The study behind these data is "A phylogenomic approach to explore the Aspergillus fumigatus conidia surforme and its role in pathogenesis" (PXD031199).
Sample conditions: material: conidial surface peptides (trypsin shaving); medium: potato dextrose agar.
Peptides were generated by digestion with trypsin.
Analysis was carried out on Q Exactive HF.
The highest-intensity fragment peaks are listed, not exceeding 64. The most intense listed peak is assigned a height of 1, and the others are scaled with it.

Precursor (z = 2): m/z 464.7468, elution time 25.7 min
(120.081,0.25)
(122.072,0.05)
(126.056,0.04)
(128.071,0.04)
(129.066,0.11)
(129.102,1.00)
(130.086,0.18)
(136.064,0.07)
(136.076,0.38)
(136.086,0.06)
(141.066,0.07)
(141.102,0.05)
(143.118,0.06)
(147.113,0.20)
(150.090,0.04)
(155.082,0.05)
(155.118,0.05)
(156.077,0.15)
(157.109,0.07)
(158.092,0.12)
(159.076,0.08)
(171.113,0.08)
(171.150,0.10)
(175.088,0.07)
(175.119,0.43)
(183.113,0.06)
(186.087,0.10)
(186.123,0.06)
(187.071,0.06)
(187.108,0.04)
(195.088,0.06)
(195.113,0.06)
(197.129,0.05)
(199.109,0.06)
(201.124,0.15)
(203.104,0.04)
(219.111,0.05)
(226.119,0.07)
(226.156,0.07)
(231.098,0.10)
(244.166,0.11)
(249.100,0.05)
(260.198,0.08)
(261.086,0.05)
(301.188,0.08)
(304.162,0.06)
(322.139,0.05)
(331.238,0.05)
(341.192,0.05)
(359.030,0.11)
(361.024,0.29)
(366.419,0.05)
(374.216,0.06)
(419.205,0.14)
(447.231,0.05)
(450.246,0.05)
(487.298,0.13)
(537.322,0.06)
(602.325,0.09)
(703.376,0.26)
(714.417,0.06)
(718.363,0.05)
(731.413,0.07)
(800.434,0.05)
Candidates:
1. GAPTDLQAR	0.99
Chemical formula: C38H65N13O14 | Precursor error: +1.8 ppm | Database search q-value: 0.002 | Peptide ends: one end was not made by the enzyme | Order taken from the database: G1-A2, Q7-A8
Peak identities:
| m/z | ion |
|---|---|
| 175.119 | y1 |
| 374.216 | y3 |
| 487.298 | y4 |
| 602.325 | y5 |
| 703.376 | y6 |
| 800.434 | y7 |
| 129.066 | b2 |
| 226.119 | b3 |
| 157.109 | y1-18 |
| 158.092 | y1-17 |